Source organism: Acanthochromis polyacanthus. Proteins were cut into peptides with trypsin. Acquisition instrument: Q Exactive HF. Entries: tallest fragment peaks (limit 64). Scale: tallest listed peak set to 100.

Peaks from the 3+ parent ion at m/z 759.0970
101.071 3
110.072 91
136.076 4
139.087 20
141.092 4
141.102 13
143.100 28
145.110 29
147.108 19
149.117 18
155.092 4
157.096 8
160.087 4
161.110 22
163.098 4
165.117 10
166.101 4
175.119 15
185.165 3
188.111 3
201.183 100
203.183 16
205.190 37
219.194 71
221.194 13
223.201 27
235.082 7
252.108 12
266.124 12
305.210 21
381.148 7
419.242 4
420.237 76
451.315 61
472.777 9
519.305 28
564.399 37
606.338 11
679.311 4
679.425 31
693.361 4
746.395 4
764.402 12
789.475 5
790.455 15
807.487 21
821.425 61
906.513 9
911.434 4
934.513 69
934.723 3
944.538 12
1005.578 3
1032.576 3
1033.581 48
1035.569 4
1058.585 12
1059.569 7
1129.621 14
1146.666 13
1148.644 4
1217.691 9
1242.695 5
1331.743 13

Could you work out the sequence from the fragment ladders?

The precursor, m/z 759.0970 with charge state 3+, has neutral mass 2274.269 Da.

Start at 19.018 (water plus a proton) and follow the y series from the C-terminus:
y1 451.315: +432.297 = K(+304.21)
y2 564.399: +113.084 = L/I
y3 679.425: +115.026 = D
y4 807.487: +128.062 = Q
y5 944.538: +137.051 = H
y6 1058.585: +114.047 = N
y7 1129.621: +71.036 = A
y8 1242.695: +113.074 = L/I
Mass difference, last y ion to MH+: 1032.58 = an open gap

b ions: N-terminus first, starting mass one proton (1.007):
b1 420.237: +419.230 = D with the terminal +304.21
b2 519.305: +99.068 = V
b3 606.338: +87.033 = S
b4 693.361: +87.023 = S
b5 764.402: +71.041 = A
b6 821.425: +57.023 = G
b7 934.513: +113.088 = L/I
b8 1033.581: +99.068 = V
b9 1146.666: +113.085 = L/I
b10 1217.691: +71.025 = A
b11 1331.743: +114.052 = N

The matching sequence is [+304.2054]-DVSSAGLVIANHQDIK[+304.2054], which has a calculated mass of 2274.279 Da. These steps cannot tell L from I.

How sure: firm
Marked peaks: 451.315 y1, 564.399 y2, 679.425 y3, 807.487 y4, 944.538 y5, 472.777 y5 2+, 1058.585 y6, 1129.621 y7, 1242.695 y8, 420.237 b1, 519.305 b2, 606.338 b3, 693.361 b4, 764.402 b5, 821.425 b6, 934.513 b7, 1033.581 b8, 1146.666 b9, 1217.691 b10, 1331.743 b11, 789.475 y4-H2O, 790.455 y4-NH3, 746.395 b5-H2O, 906.513 a7, 1005.578 a8, 252.108 int NH, 266.124 int HQ, 381.148 int HQD, 101.071 imm Q, 110.072 imm H, 305.210 tag ion